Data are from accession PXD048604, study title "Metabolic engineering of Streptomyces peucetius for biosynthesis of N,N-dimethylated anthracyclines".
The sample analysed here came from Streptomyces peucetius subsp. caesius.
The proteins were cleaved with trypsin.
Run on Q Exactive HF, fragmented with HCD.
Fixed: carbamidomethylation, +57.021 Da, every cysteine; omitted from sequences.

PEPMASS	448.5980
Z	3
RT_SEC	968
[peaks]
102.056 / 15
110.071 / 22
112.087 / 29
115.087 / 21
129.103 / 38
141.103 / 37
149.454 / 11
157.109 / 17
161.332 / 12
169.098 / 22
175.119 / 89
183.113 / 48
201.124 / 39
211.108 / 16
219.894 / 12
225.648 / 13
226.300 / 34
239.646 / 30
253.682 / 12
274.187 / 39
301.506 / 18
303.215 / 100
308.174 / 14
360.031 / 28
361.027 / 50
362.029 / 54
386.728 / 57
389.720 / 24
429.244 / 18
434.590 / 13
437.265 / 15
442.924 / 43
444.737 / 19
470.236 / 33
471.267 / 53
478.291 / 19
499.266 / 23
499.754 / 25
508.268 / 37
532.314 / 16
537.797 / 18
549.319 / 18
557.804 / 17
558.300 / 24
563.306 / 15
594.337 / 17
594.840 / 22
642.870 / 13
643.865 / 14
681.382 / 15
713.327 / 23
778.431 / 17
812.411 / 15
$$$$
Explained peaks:
* 175.119 = y1
* 471.267 = y5
* 537.797 = y11 2+
* 594.337 = y12 2+
* 478.291 = b4
* 239.646 = b4 2+
* 549.319 = b5
* 437.265 = b8 2+
* 157.109 = y1-H2O
* 681.382 = y7-NH3
* 778.431 = y8-NH3
* 389.720 = y8-NH3 2+
* 442.924 = precursor-NH3 3+
* 110.071 = imm(H)
* 112.087 = imm(R-NH3)
* 594.840 = y12 2+ isotope
Best hit: RLAHAPARPAAGR
Posterior probability: 0.99
Elemental formula: C57H98N24O14
Explained intensity: 31%
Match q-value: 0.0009
Observed mass: 1342.772 Da
Residues the ladder does not order: A3-H4, P6-R8, P9-G12